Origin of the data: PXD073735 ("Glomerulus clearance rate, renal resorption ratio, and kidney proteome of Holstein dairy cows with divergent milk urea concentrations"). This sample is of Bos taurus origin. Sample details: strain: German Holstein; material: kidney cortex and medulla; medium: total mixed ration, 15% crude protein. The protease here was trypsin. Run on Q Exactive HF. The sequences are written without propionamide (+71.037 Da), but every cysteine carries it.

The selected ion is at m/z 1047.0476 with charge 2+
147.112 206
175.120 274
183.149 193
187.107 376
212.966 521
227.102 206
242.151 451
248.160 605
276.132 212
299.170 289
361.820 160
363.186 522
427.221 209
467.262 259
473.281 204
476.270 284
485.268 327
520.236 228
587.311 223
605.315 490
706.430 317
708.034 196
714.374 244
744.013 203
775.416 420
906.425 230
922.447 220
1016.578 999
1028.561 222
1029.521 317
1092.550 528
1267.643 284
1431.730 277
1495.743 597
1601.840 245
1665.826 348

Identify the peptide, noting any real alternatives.
SVIQGLFQQGLM(+15.99)GIEIDTK
Assignment confidence: 0.99

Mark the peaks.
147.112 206 y1
175.120 274 unassigned
183.149 193 unassigned
187.107 376 b2
212.966 521 unassigned
227.102 206 unassigned
242.151 451 internal IQ
248.160 605 y2
276.132 212 internal FQ
299.170 289 internal IQG
361.820 160 unassigned
363.186 522 y3
427.221 209 unassigned
467.262 259 b5-H2O
473.281 204 unassigned
476.270 284 y4
485.268 327 b5
520.236 228 unassigned
587.311 223 y5-H2O
605.315 490 y5
706.430 317 unassigned
708.034 196 unassigned
714.374 244 unassigned
744.013 203 unassigned
775.416 420 y7
906.425 230 unassigned
922.447 220 y8
1016.578 999 unassigned
1028.561 222 y10-CH4SO
1029.521 317 unassigned
1092.550 528 y10
1267.643 284 unassigned
1431.730 277 unassigned
1495.743 597 y13
1601.840 245 y15-CH4SO
1665.826 348 y15

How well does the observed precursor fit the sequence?
Expected m/z 1047.0510; deviation -3.2 ppm.

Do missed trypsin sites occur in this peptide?
No site was missed.

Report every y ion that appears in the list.
y1, y2, y3, y4, y5, y7, y8, y10, y13 and y15.